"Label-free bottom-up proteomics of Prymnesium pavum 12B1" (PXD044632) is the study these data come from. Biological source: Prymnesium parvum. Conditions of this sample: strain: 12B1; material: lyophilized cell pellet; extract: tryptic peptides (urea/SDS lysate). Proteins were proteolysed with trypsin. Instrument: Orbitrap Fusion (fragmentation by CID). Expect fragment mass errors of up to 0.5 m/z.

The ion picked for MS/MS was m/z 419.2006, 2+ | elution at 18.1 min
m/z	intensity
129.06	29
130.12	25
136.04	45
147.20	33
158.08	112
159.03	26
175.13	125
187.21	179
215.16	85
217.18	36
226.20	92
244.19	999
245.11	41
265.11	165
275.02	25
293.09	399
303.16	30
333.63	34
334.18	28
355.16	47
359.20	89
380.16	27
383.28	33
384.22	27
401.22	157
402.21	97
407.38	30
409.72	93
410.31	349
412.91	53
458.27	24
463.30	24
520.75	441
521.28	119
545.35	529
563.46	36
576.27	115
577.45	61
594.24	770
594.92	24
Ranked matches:
  YESVDPK (secure)
Formula: C37H56N8O14
Monoisotopic mass: 836.3916 Da
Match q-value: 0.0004
Protein: S1 motif domain-containing protein (AB1Y20_008465, A0AB34IUL3)
Species: Prymnesium parvum
Stretches of unproven order: Y1-E2
Peaks accounted for:
129.06	29	y1-H2O
130.12	25	?
136.04	45	?
147.20	33	y1
158.08	112	?
159.03	26	?
175.13	125	?
187.21	179	?
215.16	85	?
217.18	36	?
226.20	92	y2-H2O
244.19	999	y2
245.11	41	?
265.11	165	a2
275.02	25	b2-H2O
293.09	399	b2
303.16	30	?
333.63	34	?
334.18	28	?
355.16	47	?
359.20	89	y3
380.16	27	b3
383.28	33	?
384.22	27	?
401.22	157	?
402.21	97	?
407.38	30	?
409.72	93	?
410.31	349	precursor-H2O^2
412.91	53	?
458.27	24	y4
463.30	24	?
520.75	441	?
521.28	119	?
545.35	529	y5
563.46	36	?
576.27	115	b5-H2O
577.45	61	?
594.24	770	b5
594.92	24	?